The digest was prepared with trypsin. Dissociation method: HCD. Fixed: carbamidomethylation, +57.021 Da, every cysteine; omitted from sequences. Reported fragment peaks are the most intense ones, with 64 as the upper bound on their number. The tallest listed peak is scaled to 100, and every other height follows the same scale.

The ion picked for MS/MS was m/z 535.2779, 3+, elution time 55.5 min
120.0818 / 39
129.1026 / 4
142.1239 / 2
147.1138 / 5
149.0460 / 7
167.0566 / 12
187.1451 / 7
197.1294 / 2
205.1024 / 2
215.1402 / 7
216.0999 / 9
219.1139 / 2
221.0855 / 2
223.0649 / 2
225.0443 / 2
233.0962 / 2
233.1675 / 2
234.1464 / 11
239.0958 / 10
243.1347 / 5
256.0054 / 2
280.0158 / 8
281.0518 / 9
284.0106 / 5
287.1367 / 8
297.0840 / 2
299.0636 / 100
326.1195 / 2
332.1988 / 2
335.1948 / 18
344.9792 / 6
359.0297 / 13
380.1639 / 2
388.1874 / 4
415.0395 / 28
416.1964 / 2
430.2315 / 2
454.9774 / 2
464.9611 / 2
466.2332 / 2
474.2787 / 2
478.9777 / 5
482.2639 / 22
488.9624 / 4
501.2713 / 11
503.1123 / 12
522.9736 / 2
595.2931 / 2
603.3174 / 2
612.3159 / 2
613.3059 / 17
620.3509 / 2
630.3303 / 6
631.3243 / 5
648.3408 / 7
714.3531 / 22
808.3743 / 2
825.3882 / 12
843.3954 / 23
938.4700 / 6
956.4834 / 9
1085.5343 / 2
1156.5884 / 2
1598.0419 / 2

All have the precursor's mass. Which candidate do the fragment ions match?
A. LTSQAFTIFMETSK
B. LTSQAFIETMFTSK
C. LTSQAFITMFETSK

The answer is B. Compare the matched b and y ions: 8 for A, 12 for B and 9 for C.

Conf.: confident
Annotated peaks: y1 147.1138 | y2 234.1464 | y3 335.1948 | y4 482.2639 | y5 613.3059 | y6 714.3531 | y7 843.3954 | y8 956.4834 | b2 215.1402 | b4 430.2315 | b5 501.2713 | b6 648.3408 | y1-H2O 129.1026 | y5-H2O 595.2931 | y7-H2O 825.3882 | y8-H2O 938.4700 | y9-H2O 1085.5343 | y10-H2O 1156.5884 | b2-H2O 197.1294 | b6-H2O 630.3303 | a2 187.1451 | int. TM-CO 205.1024 | int. SQ 216.0999 | int. AF 219.1139 | int. TM 233.0962 | int. IE 243.1347 | int. SQA 287.1367 | int. AFI 332.1988 | int. TMF 380.1639 | int. TSQA 388.1874 | F immonium 120.0818